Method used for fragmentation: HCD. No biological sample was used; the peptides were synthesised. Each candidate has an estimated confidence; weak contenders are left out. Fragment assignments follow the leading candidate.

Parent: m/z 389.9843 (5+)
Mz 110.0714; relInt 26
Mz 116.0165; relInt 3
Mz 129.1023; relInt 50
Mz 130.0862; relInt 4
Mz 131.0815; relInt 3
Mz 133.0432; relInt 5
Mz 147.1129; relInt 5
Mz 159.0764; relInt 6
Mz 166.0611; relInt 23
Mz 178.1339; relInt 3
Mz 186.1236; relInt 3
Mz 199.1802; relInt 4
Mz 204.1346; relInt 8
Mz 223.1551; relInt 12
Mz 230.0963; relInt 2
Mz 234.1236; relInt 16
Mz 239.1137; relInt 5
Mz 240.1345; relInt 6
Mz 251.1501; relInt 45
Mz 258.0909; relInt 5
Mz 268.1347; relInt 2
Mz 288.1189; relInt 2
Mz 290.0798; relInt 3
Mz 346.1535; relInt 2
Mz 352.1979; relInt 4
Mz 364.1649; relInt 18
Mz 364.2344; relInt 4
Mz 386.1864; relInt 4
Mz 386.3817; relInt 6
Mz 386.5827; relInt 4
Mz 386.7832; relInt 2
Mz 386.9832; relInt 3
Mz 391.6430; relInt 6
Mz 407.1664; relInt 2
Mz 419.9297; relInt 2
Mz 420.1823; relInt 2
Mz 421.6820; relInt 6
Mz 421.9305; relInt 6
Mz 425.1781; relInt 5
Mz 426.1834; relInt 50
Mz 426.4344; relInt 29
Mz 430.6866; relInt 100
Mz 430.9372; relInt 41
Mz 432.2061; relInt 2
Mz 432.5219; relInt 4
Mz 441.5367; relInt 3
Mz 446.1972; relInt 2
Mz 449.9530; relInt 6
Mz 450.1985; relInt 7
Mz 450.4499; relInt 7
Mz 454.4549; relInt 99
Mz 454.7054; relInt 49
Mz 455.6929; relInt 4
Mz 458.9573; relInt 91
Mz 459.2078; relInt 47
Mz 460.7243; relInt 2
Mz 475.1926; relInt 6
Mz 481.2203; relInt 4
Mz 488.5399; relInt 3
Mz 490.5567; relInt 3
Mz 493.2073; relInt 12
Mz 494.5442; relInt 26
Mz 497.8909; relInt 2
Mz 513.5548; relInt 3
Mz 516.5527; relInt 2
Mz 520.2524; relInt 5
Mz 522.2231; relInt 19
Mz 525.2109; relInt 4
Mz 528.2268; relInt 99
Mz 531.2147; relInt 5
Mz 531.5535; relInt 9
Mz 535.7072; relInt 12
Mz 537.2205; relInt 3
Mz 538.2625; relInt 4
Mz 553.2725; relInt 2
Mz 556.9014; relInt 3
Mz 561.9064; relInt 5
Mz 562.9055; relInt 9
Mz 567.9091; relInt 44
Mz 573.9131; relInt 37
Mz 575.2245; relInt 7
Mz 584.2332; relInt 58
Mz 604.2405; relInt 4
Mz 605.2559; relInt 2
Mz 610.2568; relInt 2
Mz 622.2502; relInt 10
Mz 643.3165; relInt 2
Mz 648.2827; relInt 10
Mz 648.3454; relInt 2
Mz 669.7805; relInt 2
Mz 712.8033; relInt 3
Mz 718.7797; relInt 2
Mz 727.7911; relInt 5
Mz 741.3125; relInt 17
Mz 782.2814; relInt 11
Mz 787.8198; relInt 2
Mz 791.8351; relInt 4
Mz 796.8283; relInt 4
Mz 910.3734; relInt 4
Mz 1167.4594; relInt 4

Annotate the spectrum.
immonium H = 110.0714 | y1-H2O = 129.1023 | y1-NH3 = 130.0862 | immonium C(cam) = 133.0432 | y1 = 147.1129 | y2-H2O = 186.1236 | a2 = 199.1802 | y2 = 204.1346 | int. TGE = 288.1189 | y3-H2O = 346.1535 | int. IHT = 352.1979 | y3 = 364.1649 | b3 = 364.2344 | int. KPC[Carbamidomethyl] = 386.1864 | prec-H2O(5+) = 386.3817 | prec-NH3(5+) = 386.5827 | prec-NH3(5+) 13C = 386.7832 | prec-NH3(5+) 13C2 = 386.9832 | y6(2+) = 391.6430 | int. HTGE = 425.1781 | y10(3+) = 432.5219 | y7(2+) = 455.6929 | y4-H2O = 475.1926 | y4 = 493.2073 | y12(3+) = 494.5442 | y13(3+) = 528.2268 | y8(2+) = 535.7072 | y14(3+) = 573.9131 | y9-H2O(2+) = 575.2245 | y9(2+) = 584.2332 | y5-H2O = 604.2405 | y5 = 622.2502 | y10(2+) = 648.2827 | y11(2+) = 712.8033 | y12(2+) = 741.3125 | y6 = 782.2814 | y13(2+) = 791.8351 | y7 = 910.3734 | y9 = 1167.4594

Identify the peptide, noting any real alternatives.
IIHTGEKPC[Carbamidomethyl]KC[Carbamidomethyl]EEC[Carbamidomethyl]GK (confidence 0.99)

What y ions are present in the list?
y1, y2, y3, y4, y5, y6, y7, y8, y9, y10, y11, y12, y13 and y14.

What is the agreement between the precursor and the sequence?
Calculated m/z: 389.9844; error: -0.2 ppm.

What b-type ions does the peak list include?
b3.

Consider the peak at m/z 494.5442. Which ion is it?
The peak at m/z 494.5442 is the ion y12(3+), which here means the last 12 residues (GEKPCKCEECGK), charge 3+.